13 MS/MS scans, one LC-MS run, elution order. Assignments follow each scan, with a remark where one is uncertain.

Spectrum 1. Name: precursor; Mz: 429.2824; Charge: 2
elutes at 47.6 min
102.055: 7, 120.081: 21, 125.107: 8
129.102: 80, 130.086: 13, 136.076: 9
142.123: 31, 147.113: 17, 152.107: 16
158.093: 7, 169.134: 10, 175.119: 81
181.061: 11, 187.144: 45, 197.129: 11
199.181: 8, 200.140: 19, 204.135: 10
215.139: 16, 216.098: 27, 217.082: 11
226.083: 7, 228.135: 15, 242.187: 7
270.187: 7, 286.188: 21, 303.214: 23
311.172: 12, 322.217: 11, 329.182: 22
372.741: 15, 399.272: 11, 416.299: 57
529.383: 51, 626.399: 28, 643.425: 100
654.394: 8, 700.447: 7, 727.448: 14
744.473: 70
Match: LTNLLKR
Assignment confidence: good
Could also be: ITNLIRK (speculative)
Modified residues: none
Precursor error: +0.9 ppm
Intensity explained: 70%
From protein: DNA polymerase III, beta subunit (dnaN, D5RFT5)
Peaks accounted for, assuming the first: y1-NH3 (158.093) | y1 (175.119) | a2 (187.144) | b2-H2O (197.129) | internal NL-CO (200.140) | b2 (215.139) | internal TN (216.098) | internal NL (228.135) | internal LK (242.187) | y2-NH3 (286.188) | y2 (303.214) | b3-H2O (311.172) | y5++ (322.217) | b3 (329.182) | y6++ (372.741) | y3-NH3 (399.272) | y3 (416.299) | y4 (529.383) | y5-NH3 (626.399) | y5 (643.425) | y6-NH3 (727.448) | y6 (744.473)

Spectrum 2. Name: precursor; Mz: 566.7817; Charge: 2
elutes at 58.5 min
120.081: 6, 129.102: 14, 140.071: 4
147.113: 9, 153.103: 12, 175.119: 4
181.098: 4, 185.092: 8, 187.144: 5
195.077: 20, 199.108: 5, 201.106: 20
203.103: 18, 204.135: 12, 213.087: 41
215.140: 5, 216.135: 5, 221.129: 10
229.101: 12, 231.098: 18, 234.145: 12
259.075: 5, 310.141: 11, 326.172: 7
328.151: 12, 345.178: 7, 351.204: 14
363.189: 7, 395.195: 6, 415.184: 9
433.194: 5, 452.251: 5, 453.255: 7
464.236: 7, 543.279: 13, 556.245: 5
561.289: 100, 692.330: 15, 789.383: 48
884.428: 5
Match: ETIPMPTESK
Assignment confidence: firm
Could also be: none found
Modified residues: none
Precursor error: +0.6 ppm
Intensity explained: 78%
From protein: OmpA family protein (C7Y58_04330, A0ABM6TTG2)
Peaks accounted for: y1-H2O (129.102) | y1 (147.113) | internal PT-H2O (181.098) | internal TI-CO (187.144) | internal PT (199.108) | internal PM-CO (201.106) | a2 (203.103) | b2-H2O (213.087) | internal TI (215.140) | y2-H2O (216.135) | internal PM (229.101) | b2 (231.098) | y2 (234.145) | internal PTE-H2O (310.141) | b3-H2O (326.172) | internal PTE (328.151) | y3-H2O (345.178) | y3 (363.189) | y7++ (395.195) | internal PTES (415.184) | y4 (464.236) | y5-H2O (543.279) | internal PMPTE (556.245) | y5 (561.289) | y6 (692.330) | y7 (789.383)

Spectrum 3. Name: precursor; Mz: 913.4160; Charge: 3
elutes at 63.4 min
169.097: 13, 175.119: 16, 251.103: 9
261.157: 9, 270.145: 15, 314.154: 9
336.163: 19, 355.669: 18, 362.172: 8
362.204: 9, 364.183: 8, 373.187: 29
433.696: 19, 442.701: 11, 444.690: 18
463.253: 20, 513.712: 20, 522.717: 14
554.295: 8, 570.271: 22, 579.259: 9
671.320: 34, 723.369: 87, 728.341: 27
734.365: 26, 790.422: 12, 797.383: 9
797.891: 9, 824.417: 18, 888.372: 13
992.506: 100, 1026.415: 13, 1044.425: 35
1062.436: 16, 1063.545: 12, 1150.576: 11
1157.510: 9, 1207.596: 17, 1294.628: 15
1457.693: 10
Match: unidentified

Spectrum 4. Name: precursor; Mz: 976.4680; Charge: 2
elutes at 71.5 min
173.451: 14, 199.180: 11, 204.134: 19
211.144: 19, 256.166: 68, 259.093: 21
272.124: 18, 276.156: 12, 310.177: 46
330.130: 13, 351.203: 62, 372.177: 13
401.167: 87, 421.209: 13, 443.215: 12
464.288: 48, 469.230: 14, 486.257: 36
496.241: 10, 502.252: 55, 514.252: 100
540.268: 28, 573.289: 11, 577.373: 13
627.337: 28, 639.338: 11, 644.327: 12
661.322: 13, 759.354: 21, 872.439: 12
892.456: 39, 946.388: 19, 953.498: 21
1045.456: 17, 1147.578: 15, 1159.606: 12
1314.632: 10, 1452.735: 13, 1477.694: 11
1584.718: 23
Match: unidentified
A peptide near this m/z would explain some peaks: AAIIGGC[+57.0215]YGHSNLVTEYK, 2+, precursor 976.98. Ions: b3 (256.166) | y2 (310.177) | y4 (540.268) | y5 (639.338) | y8 (953.498) | y10 (1147.578) | b13 (1314.632) | y14 (1584.718)

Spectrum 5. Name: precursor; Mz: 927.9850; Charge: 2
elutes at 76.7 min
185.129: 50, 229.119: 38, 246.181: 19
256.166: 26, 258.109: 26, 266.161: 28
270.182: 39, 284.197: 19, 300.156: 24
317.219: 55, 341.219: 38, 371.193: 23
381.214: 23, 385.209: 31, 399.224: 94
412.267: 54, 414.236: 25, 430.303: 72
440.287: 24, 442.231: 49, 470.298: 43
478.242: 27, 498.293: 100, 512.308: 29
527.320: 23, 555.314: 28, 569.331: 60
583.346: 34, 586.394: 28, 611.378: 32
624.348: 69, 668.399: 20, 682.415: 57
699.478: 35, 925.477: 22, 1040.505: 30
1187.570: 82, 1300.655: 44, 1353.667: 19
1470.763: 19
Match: IAAEGLIFDEATPDHKK
Assignment confidence: firm
Could also be: none found
Modified residues: none
Precursor error: +1.7 ppm
Intensity explained: 44%
From protein: Elongation factor Ts (tsf, Q8R600)
Peaks accounted for: b2 (185.129) | b3 (256.166) | internal AEG (258.109) | internal GLI (284.197) | internal EGL (300.156) | internal AEGL (371.193) | b4 (385.209) | y3 (412.267) | a5 (414.236) | b5 (442.231) | internal PDHK (478.242) | a6 (527.320) | b6 (555.314) | y5 (624.348) | b7 (668.399) | y8 (925.477) | y9 (1040.505) | y10 (1187.570) | y11 (1300.655) | y13 (1470.763)

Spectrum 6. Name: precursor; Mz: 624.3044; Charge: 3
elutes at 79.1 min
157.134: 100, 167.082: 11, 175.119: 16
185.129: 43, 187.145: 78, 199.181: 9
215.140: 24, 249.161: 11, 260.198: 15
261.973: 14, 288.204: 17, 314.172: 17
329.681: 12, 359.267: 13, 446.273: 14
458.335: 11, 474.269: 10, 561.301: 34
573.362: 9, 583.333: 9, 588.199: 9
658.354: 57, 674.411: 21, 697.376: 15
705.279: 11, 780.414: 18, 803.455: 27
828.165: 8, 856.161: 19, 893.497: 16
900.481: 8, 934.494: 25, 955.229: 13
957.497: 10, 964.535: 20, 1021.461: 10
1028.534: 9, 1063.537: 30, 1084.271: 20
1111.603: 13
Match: TLYGC[+57.0215]TFALM[+15.9949]NHGLTR
Assignment confidence: good
Could also be: none found
Modified residues: carbamidomethylation on C5 and oxidation on M10
Precursor error: +2.6 ppm
Intensity explained: 29%
From protein: L-methionine gamma-lyase (FN1419, Q8RDT4)
Peaks accounted for: y1 (175.119) | a2 (187.145) | b2 (215.140) | y4 (446.273) | y5 (583.333) | y6 (697.376) | y7-CH4SO (780.414) | y8-CH4SO (893.497) | y8 (957.497) | y9-CH4SO (964.535) | y9 (1028.534) | y10-CH4SO (1111.603)
Further peaks fit a co-eluting peptide: AIEMETDVVIK, 2+, precursor 624.33. Ions: b2 (185.129) | y2 (260.198) | b3 (314.172) | y3 (359.267) | y4 (458.335) | y5 (573.362) | y6 (674.411) | y7 (803.455) | y8 (934.494) | y9 (1063.537)

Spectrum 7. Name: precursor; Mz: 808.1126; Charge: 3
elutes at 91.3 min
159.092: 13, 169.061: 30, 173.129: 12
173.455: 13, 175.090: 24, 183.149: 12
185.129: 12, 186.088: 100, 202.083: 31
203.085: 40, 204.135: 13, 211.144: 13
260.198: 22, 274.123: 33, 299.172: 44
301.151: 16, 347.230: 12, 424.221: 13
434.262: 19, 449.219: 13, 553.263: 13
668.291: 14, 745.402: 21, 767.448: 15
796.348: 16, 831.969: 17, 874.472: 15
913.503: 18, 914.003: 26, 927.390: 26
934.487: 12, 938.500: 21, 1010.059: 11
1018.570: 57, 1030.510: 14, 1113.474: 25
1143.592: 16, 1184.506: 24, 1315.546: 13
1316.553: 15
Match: [-17.0265]-QFKPLYEHRPQLINQISSIK
Assignment confidence: good
Could also be: none found
Modified residues: cyclisation to pyroglutamate on the N-terminus
Precursor error: -0.4 ppm
Intensity explained: 32%
From protein: phosphoribosylglycinamide formyltransferase 1 (purN, D5RFG8)
Peaks accounted for: y2 (260.198) | b5++ (299.172) | y3 (347.230) | y4 (434.262) | y13++ (767.448) | y14++ (831.969) | b14++ (874.472) | y15++ (913.503) | y15++ isotope (914.003) | b15++ (938.500) | y17-NH3++ (1010.059) | y17++ (1018.570)

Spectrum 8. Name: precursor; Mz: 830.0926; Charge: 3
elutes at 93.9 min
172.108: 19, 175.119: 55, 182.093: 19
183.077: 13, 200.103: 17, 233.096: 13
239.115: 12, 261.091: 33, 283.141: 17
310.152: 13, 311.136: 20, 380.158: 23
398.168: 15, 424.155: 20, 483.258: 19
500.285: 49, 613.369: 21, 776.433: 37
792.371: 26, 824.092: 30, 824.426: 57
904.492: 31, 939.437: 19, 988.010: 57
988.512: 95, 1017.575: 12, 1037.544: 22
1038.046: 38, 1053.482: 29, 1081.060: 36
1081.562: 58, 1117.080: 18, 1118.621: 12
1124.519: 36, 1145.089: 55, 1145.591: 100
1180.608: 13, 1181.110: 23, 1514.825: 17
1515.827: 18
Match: QAGASVGC[+57.0215]SRPVAETLQYLPLDR
Assignment confidence: firm
Could also be: none found
Modified residues: carbamidomethylation on C8
Precursor error: +0.8 ppm
Intensity explained: 81%
From protein: Rubredoxin (bcd, D5RDA0)
Peaks accounted for: a2 (172.108) | y1 (175.119) | b2-H2O (182.093) | b2-NH3 (183.077) | b2 (200.103) | b3-H2O (239.115) | b4-H2O (310.152) | b4-NH3 (311.136) | b5-NH3 (398.168) | y4-NH3 (483.258) | y4 (500.285) | y5 (613.369) | y6 (776.433) | precursor-H2O+++ (824.092) | precursor-NH3+++ (824.426) | y7 (904.492) | y17++ (988.010) | y17++ isotope (988.512) | y8 (1017.575) | y18++ (1037.544) | y18++ isotope (1038.046) | y19++ (1081.060) | y19++ isotope (1081.562) | y9 (1118.621) | y21++ (1145.089) | y21++ isotope (1145.591) | y22++ (1180.608) | y22++ isotope (1181.110) | y13 (1514.825) | y13 isotope (1515.827)

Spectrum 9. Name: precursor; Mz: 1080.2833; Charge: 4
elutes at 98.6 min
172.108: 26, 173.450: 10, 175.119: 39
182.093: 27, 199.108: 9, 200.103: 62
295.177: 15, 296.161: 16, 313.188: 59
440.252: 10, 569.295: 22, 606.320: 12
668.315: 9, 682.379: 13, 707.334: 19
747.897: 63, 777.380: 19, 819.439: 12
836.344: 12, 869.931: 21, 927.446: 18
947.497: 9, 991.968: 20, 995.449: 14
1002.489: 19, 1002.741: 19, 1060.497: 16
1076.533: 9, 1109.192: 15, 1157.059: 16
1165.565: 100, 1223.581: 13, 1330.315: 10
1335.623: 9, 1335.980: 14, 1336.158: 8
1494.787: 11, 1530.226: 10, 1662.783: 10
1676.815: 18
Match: QAIPTIQEIHQSDADLLDPLHEDEDSPVPGLTHRYPDR
Assignment confidence: good
Could also be: none found
Modified residues: none
Precursor error: +2.4 ppm
Intensity explained: 79%
From protein: L-lysine 2,3-aminomutase (kamA, Q8RHX4)
Peaks accounted for: a2 (172.108) | y1 (175.119) | b2-H2O (182.093) | internal PT (199.108) | b2 (200.103) | b3-H2O (295.177) | b3-NH3 (296.161) | b3 (313.188) | internal PTIQ (440.252) | internal PTIQE (569.295) | y10++ (606.320) | internal PTIQEI (682.379) | y18+++ (707.334) | y13++ (747.897) | y20+++ (777.380) | y15++ (869.931) | y16++ (927.446) | y17++ (991.968) | y18++ (1060.497) | y20-NH3++ (1157.059) | y20++ (1165.565) | y35+++ (1335.980) | y23++ (1336.158) | y13 (1494.787) | y27++ (1530.226) | y29++ (1662.783)

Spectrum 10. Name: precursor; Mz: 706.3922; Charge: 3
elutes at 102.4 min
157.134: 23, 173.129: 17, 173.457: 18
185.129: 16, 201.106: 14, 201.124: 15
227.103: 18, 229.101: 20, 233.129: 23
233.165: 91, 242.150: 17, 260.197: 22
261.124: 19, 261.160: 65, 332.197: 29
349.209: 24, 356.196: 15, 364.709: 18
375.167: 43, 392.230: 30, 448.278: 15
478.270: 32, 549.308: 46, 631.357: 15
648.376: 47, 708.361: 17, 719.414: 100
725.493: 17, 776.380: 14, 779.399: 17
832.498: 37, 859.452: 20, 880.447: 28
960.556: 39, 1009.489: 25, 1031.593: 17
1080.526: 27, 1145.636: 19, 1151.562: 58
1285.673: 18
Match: KKPYNPMINAGAIAVASMIK
Assignment confidence: firm
Could also be: none found
Modified residues: none
Precursor error: +0.5 ppm
Intensity explained: 44%
From protein: Glutaminase (glsA, Q8RDV3)
Peaks accounted for: internal GAI (242.150) | y2 (260.197) | b6-NH3++ (356.196) | b6++ (364.709) | internal PYN (375.167) | y4 (478.270) | y5 (549.308) | b5 (631.357) | y6 (648.376) | y7 (719.414) | y8 (832.498) | b7 (859.452) | y10 (960.556) | y11 (1031.593) | y12 (1145.636) | b12 (1285.673)
Further peaks fit a co-eluting peptide: LFAAETAMEVTTK, 2+, precursor 706.36. Ions: b2 (261.160) | b3 (332.197) | y3 (349.209) | y4 (448.278) | y6 (708.361) | y7 (779.399) | y8 (880.447) | y9 (1009.489) | y10 (1080.526) | y11 (1151.562)

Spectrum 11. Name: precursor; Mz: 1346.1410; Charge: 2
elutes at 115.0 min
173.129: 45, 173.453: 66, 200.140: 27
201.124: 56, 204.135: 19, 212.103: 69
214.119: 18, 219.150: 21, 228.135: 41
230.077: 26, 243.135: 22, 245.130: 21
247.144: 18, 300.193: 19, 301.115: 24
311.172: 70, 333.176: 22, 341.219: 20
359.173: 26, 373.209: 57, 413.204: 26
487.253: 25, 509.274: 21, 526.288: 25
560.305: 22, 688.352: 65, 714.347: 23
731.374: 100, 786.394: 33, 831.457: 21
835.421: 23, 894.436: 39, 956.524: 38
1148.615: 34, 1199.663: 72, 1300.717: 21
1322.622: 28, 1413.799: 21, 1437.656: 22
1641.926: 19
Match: not identified

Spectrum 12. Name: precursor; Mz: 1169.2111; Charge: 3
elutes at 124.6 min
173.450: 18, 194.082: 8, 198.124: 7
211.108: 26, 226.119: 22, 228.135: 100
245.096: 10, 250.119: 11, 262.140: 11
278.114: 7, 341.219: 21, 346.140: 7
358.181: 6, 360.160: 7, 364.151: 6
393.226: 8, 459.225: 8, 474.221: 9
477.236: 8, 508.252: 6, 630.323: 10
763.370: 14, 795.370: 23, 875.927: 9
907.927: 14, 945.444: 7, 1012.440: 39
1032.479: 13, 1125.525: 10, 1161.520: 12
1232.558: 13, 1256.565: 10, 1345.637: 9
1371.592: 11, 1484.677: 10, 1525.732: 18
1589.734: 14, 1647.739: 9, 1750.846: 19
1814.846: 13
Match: VQIFDTLMDLDDDGIPQPM[+15.9949]LAESWERPDDK
Assignment confidence: good
Could also be: none found
Modified residues: oxidation on M19
Precursor error: +1.4 ppm
Intensity explained: 74%
From protein: ABC transporter, substrate-binding protein, family 5 (oppA3, D5RBV3)
Peaks accounted for: internal PQ-CO (198.124) | b2-NH3 (211.108) | internal PQ (226.119) | b2 (228.135) | internal PM[+15.9949] (245.096) | y2 (262.140) | b3 (341.219) | internal FDT-H2O (346.140) | internal PM[+15.9949]L (358.181) | internal LMD (360.160) | internal FDT (364.151) | y4 (474.221) | internal IFDT (477.236) | y5 (630.323) | y13-CH4SO++ (763.370) | y13++ (795.370) | y15-CH4SO++ (875.927) | y15++ (907.927) | y7 (945.444) | y8 (1032.479) | y9 (1161.520) | y10 (1232.558) | y11 (1345.637) | y13-CH4SO (1525.732) | y13 (1589.734) | y15-CH4SO (1750.846) | y15 (1814.846)

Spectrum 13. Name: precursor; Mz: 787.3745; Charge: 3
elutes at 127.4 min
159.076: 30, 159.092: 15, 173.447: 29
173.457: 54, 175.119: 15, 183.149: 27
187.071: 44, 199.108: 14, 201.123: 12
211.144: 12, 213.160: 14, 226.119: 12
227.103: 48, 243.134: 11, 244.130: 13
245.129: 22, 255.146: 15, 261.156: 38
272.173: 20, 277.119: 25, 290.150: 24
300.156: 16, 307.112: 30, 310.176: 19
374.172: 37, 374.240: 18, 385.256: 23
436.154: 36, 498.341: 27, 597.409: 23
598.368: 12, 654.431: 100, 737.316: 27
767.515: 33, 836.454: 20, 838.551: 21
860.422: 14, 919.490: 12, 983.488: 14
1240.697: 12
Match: DALPEFFTDVNQM[+15.9949]YDALLNK
Assignment confidence: good
Could also be: none found
Modified residues: oxidation on M13
Precursor error: -1.1 ppm
Intensity explained: 21%
From protein: glycerophosphodiester phosphodiesterase (glpQ, D5REY0)
Peaks accounted for: a2 (159.076) | b2 (187.071) | y2-NH3 (244.130) | y2 (261.156) | b3 (300.156) | y3 (374.240) | y7 (836.454) | y8-CH4SO (919.490) | y8 (983.488)
Further peaks fit a co-eluting peptide: AAFVNDGTIEVSGEEAIGVILPR, 3+, precursor 786.42. Ions: y1 (175.119) | y2 (272.173) | b3 (290.150) | y3 (385.256) | y4 (498.341) | y5 (597.409) | y6 (654.431) | y7 (767.515) | y8 (838.551) | y12 (1240.697)

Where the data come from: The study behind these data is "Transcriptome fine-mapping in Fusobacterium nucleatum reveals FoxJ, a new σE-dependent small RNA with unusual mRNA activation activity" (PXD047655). In terms of species, the sample is from Fusobacterium nucleatum subsp. nucleatum ATCC 23726. Sample details: strain: ATCC 23726; material: cells; genome: NZ_CP028109.1. Digestion enzyme: trypsin. Fragmentation was carried out by HCD, with Orbitrap Fusion as the instrument.